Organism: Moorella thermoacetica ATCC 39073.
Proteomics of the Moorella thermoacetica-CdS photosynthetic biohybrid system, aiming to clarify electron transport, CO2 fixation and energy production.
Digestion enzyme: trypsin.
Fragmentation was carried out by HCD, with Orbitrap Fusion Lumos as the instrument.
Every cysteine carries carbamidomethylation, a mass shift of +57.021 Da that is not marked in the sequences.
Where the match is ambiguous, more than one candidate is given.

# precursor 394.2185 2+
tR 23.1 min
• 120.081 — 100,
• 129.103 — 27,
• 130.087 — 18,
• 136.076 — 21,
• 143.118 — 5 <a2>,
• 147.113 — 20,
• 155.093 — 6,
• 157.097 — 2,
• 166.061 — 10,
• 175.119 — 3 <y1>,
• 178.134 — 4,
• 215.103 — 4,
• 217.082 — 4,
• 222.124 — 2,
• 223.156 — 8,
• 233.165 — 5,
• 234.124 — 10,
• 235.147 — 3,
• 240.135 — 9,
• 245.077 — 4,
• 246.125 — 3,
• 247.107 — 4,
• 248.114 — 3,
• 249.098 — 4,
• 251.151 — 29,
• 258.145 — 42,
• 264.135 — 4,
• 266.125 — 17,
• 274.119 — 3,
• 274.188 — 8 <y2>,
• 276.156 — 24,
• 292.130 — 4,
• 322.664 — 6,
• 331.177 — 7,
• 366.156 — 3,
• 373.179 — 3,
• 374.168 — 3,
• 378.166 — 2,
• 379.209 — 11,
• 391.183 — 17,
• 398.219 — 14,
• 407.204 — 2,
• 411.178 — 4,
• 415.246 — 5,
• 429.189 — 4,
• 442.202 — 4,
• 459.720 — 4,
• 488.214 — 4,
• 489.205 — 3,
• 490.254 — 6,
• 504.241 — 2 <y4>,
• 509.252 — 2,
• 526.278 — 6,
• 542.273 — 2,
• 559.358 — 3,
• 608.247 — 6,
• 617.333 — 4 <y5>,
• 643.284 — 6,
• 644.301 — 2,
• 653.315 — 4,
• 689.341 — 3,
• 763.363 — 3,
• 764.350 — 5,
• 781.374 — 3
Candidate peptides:
1) AVIDDVR: highly likely, 90%
Modified residues: none
Formula: C33H58N10O12
Theoretical neutral mass: 786.4236 Da
Error: -1.4 ppm
Share of listed intensity explained: 4%
Cleavages seen: 4 of 6
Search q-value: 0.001
Observed mass: 786.422 Da
Likely also present: FLHQYVDEK/3 at m/z 393.53, with 147.11 [y1] | 276.16 [y2] | 391.18 [y3] | 398.22 [b3] | 490.25 [y4] | 526.28 [b4] | 653.32 [y5] | 689.34 [b5] | 781.37 [y6]